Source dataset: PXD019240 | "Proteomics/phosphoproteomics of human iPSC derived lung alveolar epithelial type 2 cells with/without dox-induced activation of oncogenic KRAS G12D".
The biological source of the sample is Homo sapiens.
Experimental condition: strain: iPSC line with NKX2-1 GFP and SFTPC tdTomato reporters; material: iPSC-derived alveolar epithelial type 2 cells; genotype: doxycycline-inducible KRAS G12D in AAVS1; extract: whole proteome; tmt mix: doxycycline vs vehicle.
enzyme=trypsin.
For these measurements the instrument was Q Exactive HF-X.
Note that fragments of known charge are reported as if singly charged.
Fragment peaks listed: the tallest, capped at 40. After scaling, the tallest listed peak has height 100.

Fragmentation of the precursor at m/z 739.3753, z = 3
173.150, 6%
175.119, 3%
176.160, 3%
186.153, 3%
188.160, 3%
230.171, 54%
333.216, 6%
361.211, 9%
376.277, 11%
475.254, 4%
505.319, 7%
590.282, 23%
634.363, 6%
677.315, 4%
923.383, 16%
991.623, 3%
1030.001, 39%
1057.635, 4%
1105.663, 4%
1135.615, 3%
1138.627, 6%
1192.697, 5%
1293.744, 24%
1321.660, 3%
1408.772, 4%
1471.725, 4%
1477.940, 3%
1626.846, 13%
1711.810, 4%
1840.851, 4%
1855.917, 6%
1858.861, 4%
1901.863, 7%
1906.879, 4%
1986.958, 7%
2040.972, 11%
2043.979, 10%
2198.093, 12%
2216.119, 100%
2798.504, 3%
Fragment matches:
m/z 376.277: y1 +K[TMT6plex]
m/z 505.319: y2 +E
m/z 634.363: y3 +E
m/z 991.623: y4 +K[TMT6plex]
m/z 1105.663: y5 +N
m/z 1192.697: y6 +S
m/z 1293.744: y7 +T
m/z 1408.772: y8 +D
m/z 1626.846: y10 +SM
m/z 1855.917: y12 +ND
m/z 361.211: b1 +[TMT6plex]-M
m/z 475.254: b2 +N
m/z 590.282: b3 +D
m/z 677.315: b4 +S
m/z 923.383: b6 +MD
m/z 1711.810: b11
m/z 1840.851: b12 +E
m/z 333.216: a1
m/z 2216.119: parent
m/z 230.171: intact tag
Proposed sequence: [TMT6plex]-MNDSMDTSNK[TMT6plex]EEK[TMT6plex], probability 0.99
Elemental formula: C82[13C]12H157N20[15N]3O33S2
Monoisotopic mass: 2215.1069 Da
Explained intensity: 69%
Source protein: Retinoblastoma-associated protein (RB1, P06400)
Position in protein: 916-928
Species: Homo sapiens
Observed mass: 2215.104 Da
Order not fixed by the main ion series: none